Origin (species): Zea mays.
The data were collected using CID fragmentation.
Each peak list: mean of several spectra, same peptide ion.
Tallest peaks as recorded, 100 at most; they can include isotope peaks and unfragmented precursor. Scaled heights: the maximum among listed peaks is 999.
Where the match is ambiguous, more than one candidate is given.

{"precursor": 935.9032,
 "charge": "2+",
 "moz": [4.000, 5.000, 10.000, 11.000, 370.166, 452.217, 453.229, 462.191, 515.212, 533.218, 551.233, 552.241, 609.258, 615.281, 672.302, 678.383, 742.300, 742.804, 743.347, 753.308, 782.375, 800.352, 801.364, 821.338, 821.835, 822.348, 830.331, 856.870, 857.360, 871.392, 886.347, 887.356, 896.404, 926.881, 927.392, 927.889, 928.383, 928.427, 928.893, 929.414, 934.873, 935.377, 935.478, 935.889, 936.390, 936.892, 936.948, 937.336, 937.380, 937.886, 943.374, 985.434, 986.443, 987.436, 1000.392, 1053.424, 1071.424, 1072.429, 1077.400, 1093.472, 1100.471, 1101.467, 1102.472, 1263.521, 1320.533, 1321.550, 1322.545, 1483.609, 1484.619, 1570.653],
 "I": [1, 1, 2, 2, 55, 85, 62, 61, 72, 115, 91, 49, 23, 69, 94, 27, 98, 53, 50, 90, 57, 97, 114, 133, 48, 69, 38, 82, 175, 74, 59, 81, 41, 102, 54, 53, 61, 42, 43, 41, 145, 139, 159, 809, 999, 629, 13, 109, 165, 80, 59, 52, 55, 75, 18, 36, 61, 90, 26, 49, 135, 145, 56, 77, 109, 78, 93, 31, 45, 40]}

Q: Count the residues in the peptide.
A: Peptide length = 20 residues.

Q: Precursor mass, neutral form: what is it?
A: Neutral mass: 1869.792 Da; formula: (m/z − 1.00728) × 2.

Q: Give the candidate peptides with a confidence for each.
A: SAAASYGYDGGAGAGYGYGR [high]

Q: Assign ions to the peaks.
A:
370.17 → b5-H2O
452.22 → y4
533.22 → b6-H2O
551.23 → b6
552.24 → b6 M+1
615.28 → y5
672.30 → y6
742.30 → y15²⁺
742.80 → y15²⁺ M+1
743.35 → y7
753.31 → b8-H2O
800.35 → y8
821.34 → y17²⁺
821.84 → y17²⁺ M+1
822.35 → y17²⁺ M+2
856.87 → y18²⁺
871.39 → y9
886.35 → b9
926.88 → prec-H2O²⁺
927.39 → prec-H2O²⁺ M+1
927.89 → prec-H2O²⁺ M+2
928.38 → prec-H2O²⁺ M+3
928.43 → y10
935.89 → prec²⁺
936.39 → prec²⁺ M+1
936.89 → prec²⁺ M+2
937.38 → prec²⁺ M+3
943.37 → b10
985.43 → y11
986.44 → y11 M+1
1000.39 → b11
1053.42 → b12-H2O
1071.42 → b12
1100.47 → y12
1101.47 → y12 M+1
1102.47 → y12 M+2
1263.52 → y13
1320.53 → y14
1321.55 → y14 M+1
1322.55 → y14 M+2
1483.61 → y15
1484.62 → y15 M+1
1570.65 → y16

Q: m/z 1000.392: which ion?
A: The ion observed at m/z 1000.392 is b11. It represents the first 11 residues (SAAASYGYDGG), charge 1+.

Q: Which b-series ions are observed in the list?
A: b6, b9, b10, b11 and b12.